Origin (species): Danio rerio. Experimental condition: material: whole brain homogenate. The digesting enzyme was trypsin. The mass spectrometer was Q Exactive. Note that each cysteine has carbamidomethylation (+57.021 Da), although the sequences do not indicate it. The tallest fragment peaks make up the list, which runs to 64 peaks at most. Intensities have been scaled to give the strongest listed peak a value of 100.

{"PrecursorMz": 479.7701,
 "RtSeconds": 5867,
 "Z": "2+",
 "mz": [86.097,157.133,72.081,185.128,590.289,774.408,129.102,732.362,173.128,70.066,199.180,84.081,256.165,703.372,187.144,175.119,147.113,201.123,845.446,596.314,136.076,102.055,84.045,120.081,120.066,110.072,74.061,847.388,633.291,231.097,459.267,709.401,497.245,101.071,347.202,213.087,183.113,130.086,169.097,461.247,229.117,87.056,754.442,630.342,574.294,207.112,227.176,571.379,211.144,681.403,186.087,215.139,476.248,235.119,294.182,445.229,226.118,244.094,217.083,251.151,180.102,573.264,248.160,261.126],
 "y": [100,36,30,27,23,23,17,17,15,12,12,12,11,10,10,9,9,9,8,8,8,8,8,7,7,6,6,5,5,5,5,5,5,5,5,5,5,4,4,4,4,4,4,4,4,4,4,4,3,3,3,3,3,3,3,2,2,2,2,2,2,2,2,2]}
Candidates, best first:
* LAAINEATR (0.99)
Elemental formula: C40H71N13O14
Calculated monoisotopic mass: 957.5243 Da
Bonds covered: 7 of 8
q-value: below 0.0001
Species: Danio rerio
Precursor neutral mass: 957.526 Da
Order not shown by the fragments: A7-T8
Fragment assignments:
175.12 → y1
347.20 → y3
476.25 → y4
590.29 → y5
703.37 → y6
774.41 → y7
845.45 → y8
185.13 → b2
256.17 → b3
573.26 → y5-NH3
157.13 → a2
244.09 → internal NE
74.06 → immonium T
84.05 → immonium E-H2O
86.10 → immonium L/I
87.06 → immonium N
102.06 → immonium E
Another precursor seems to contribute: LDGTDINGR/2 at m/z 480.74, with b2 229.12, y4 459.27, y5 574.29, y7 732.36, y8 847.39